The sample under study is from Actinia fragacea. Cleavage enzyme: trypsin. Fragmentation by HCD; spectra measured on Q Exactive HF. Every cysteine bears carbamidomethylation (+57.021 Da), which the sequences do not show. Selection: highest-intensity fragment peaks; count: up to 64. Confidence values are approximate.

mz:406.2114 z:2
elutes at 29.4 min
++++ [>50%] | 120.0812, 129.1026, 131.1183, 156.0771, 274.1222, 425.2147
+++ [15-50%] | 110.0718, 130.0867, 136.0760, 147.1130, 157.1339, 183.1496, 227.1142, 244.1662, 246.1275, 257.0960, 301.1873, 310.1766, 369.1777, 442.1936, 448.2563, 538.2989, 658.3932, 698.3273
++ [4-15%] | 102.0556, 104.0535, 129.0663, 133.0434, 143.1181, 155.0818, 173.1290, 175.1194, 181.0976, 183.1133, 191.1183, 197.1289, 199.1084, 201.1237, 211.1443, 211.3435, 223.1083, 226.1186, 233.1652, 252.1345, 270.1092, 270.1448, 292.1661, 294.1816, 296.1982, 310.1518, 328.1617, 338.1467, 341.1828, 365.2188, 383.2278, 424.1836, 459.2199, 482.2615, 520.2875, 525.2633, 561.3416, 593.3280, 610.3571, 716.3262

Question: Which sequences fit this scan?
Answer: LCLPTAH - almost certain

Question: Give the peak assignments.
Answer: 110.0718 -> immonium H, 133.0434 -> immonium C(cam), 156.0771 -> y1+, 227.1142 -> y2+, 246.1275 -> a2+, 252.1345 -> PTA-H2O internal, 270.1448 -> PTA internal, 274.1222 -> b2+, 310.1518 -> y3-H2O+, 328.1617 -> y3+, 383.2278 -> LPTA internal, 425.2147 -> y4+, 520.2875 -> y5-H2O+, 538.2989 -> y5+, 698.3273 -> y6+

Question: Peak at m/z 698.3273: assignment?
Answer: m/z 698.3273 represents y6+, namely the last 6 residues (CLPTAH), charge 1+.

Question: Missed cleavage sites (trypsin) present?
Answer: There are none.